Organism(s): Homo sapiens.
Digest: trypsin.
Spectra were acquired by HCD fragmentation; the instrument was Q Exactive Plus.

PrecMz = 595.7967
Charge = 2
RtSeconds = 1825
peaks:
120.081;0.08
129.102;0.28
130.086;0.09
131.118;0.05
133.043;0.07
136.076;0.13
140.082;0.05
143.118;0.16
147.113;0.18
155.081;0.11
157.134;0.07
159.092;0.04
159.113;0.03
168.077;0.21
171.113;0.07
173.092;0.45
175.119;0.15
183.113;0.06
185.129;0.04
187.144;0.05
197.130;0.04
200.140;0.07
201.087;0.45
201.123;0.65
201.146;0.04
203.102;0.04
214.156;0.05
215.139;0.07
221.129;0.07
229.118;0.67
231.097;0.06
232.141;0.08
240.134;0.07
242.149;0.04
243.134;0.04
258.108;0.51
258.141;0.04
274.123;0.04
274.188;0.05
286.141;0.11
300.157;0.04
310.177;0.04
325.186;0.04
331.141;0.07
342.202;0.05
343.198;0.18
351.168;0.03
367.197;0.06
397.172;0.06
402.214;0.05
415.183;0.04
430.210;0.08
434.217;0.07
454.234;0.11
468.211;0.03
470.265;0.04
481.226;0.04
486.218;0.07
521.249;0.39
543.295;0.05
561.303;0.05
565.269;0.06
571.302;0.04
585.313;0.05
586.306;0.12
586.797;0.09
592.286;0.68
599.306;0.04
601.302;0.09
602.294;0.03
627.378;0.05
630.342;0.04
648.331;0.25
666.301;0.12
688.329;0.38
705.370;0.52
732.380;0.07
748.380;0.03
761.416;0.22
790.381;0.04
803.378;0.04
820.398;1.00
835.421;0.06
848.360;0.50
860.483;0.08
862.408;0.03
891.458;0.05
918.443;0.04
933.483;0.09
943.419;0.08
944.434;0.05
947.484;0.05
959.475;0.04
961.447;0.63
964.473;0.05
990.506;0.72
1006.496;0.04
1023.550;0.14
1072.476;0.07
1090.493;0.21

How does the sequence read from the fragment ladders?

Converting the precursor at m/z 595.7967 (2+) to neutral mass gives 1189.579 Da.

y series, read from the C-terminus, starting from water plus a proton (19.018):
y1 175.119: +156.101 = R
y2 274.188: +99.069 = V
y3 434.217: +160.029 = C(+57.02)
y4 521.249: +87.032 = S
y5 592.286: +71.037 = A
y6 705.370: +113.084 = L/I
y7 820.398: +115.028 = D
y8 933.483: +113.085 = L/I
y9 990.506: +57.023 = G
From: last y ion; to: whole peptide (MH+); difference: 200.08 = maybe A + E; order not shown

For the b series, read from the N-terminus and start from a proton (1.007):
b2 201.087: +200.080 = maybe A + E; order not shown
b3 258.108: +57.021 = G
b5 486.218: +228.110 = maybe D + L/I, or E + V, or M + P; order not shown
b6 599.306: +113.088 = L/I

Partial sequence: [gap 200.080]GLDLASC[+57.0215]VR. Read L as L or I.

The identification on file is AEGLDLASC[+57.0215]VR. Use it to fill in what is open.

The gap of 200.080 is AE, calculated 200.080.
Its calculated mass is 1189.576 Da, and the precursor gives 1189.579.

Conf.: 99%
Matched peaks: [(175.119, "y1"), (274.188, "y2"), (434.217, "y3"), (521.249, "y4"), (592.286, "y5"), (705.370, "y6"), (820.398, "y7"), (933.483, "y8"), (990.506, "y9"), (201.087, "b2"), (258.108, "b3"), (486.218, "b5"), (599.306, "b6"), (803.378, "y7-NH3"), (468.211, "b5-H2O"), (173.092, "a2"), (286.141, "int(GLD)"), (300.157, "int(EGL)"), (342.202, "int(LDL)"), (415.183, "int(EGLD)"), (133.043, "imm C(cam)")]